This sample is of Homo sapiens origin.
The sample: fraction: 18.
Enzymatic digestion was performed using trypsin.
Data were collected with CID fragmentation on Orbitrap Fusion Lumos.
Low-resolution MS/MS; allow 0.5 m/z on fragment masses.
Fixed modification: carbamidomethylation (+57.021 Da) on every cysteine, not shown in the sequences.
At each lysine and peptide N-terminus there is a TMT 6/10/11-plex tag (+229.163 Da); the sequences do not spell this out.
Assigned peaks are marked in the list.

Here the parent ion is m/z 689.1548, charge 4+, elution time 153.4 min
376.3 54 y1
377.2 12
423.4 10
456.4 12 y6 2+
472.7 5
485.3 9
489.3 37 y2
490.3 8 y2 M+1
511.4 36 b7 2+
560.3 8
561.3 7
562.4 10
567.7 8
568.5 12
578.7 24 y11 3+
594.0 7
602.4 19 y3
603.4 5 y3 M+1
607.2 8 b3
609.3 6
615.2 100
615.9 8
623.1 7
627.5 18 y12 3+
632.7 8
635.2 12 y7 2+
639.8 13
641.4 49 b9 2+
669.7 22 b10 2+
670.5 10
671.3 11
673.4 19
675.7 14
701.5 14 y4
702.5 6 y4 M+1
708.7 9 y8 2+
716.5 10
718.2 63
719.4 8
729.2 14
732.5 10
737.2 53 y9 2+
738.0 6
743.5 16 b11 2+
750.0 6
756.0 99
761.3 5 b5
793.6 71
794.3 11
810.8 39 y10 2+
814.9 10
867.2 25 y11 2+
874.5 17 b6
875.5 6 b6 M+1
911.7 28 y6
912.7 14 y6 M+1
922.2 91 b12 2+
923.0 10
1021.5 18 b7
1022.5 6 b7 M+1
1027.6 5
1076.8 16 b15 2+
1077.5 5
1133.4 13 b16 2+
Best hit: FDDPGLM[+15.9949]LM[+15.9949]GFKPLVLLK
Assignment confidence: 0.99
Runners-up: none
Elemental formula: C121[13C]12H216N23[15N]3O31S2
Calculated mass: 2752.5880 Da
Precursor mass error: +0.8 ppm
Bonds covered: 13 of 17
From protein: X-ray repair cross-complementing protein 6 (XRCC6, P12956)
Residues whose order the peaks leave open: F1-D3, P4-G5, P13-L14